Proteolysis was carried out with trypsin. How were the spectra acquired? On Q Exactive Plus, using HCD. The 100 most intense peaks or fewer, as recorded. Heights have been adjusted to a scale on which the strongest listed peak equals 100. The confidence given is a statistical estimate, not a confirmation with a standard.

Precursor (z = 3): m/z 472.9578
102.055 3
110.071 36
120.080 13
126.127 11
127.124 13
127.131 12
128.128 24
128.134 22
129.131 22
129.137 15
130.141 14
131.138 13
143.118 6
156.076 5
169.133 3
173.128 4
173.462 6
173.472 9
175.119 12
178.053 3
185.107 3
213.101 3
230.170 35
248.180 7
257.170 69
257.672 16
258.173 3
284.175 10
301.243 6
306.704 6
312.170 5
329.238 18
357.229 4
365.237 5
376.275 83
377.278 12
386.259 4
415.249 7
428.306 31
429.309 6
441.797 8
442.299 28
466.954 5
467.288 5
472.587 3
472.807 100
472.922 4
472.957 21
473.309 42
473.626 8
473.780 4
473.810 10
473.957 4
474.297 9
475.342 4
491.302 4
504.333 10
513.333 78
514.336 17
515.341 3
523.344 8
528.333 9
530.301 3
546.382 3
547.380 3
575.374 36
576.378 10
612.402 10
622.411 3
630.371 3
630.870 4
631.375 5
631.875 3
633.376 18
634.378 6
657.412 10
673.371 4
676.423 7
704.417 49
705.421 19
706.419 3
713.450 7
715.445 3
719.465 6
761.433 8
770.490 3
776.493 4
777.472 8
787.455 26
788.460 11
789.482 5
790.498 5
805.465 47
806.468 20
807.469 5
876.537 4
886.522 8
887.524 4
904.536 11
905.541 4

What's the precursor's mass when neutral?
1415.852 Da = 3 × (m/z − 1.00728).

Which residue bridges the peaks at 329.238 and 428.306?
The two peaks differ by 99.068; this matches valine (V), residue mass 99.068.

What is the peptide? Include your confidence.
[TMT6plex]-VVFETVHK[TMT6plex]
Confidence: 99%
Lower-ranked matches: none in contention

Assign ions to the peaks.
102.055: immonium E
110.071: immonium H
120.080: immonium F
126.127: tag reporter
127.124: tag reporter
127.131: tag reporter
128.128: tag reporter
128.134: tag reporter
129.131: tag reporter
129.137: tag reporter
130.141: tag reporter
131.138: tag reporter
230.170: intact tag
257.170: y2 2+
257.672: y2 2+ 13C
258.173: y2 2+ 13C2
301.243: a1
306.704: y3 2+
329.238: b1
357.229: y4 2+
376.275: y1
377.278: y1 13C
428.306: b2
429.309: b2 13C
466.954: parent-H2O 3+
467.288: parent-H2O 3+ 13C
472.957: parent 3+
513.333: y2
514.336: y2 13C
515.341: y2 13C2
575.374: b3
576.378: b3 13C
612.402: y3
676.423: a4
704.417: b4
705.421: b4 13C
706.419: b4 13C2
713.450: y4
777.472: a5
787.455: b5-H2O
788.460: b5-H2O 13C
805.465: b5
806.468: b5 13C
807.469: b5 13C2
876.537: a6
886.522: b6-H2O
887.524: b6-H2O 13C
904.536: b6
905.541: b6 13C